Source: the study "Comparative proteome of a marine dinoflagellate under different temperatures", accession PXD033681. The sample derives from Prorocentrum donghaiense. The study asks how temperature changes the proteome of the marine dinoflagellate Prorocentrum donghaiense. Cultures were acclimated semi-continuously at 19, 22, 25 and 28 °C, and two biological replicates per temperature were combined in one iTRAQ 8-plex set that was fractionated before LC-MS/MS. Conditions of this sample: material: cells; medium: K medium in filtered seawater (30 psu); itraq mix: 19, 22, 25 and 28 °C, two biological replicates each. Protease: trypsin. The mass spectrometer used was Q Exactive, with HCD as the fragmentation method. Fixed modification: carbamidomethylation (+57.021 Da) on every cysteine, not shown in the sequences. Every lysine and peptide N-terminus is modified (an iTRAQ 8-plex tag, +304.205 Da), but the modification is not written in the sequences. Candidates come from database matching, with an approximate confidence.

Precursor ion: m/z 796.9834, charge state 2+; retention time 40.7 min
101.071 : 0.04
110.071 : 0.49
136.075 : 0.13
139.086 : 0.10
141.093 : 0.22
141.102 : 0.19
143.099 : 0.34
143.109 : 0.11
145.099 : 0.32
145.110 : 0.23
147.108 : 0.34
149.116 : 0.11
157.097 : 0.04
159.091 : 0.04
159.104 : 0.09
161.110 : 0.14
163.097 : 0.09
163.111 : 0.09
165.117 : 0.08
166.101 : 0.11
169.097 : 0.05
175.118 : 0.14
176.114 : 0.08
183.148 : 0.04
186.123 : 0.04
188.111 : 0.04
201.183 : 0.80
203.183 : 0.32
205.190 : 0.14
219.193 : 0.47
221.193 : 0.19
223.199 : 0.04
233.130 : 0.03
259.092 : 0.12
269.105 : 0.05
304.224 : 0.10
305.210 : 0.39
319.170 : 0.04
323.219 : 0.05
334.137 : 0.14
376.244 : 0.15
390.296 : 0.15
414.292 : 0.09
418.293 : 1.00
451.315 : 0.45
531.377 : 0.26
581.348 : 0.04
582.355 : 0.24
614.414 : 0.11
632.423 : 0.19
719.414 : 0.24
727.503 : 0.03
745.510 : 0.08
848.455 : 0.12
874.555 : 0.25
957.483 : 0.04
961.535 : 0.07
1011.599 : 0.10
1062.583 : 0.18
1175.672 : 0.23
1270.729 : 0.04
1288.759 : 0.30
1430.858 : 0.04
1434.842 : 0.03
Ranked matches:
1) IITLEHMK (99%)
Calculated mass: 1591.9581 Da
Error: -3.7 ppm
Explained intensity: 42%
Cleavages seen: 7 of 7
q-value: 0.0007
Observed mass: 1591.952 Da
Order not shown by the fragments: none
Assignments: 110.071 [H immonium], 305.210 [cleaved tag], 390.296 [a1+], 418.293 [b1+], 451.315 [y1+], 531.377 [b2+], 582.355 [y2+], 614.414 [b3-H2O+], 632.423 [b3+], 719.414 [y3+], 727.503 [b4-H2O+], 745.510 [b4+], 848.455 [y4+], 874.555 [b5+], 961.535 [y5+], 1011.599 [b6+], 1062.583 [y6+], 1175.672 [y7+]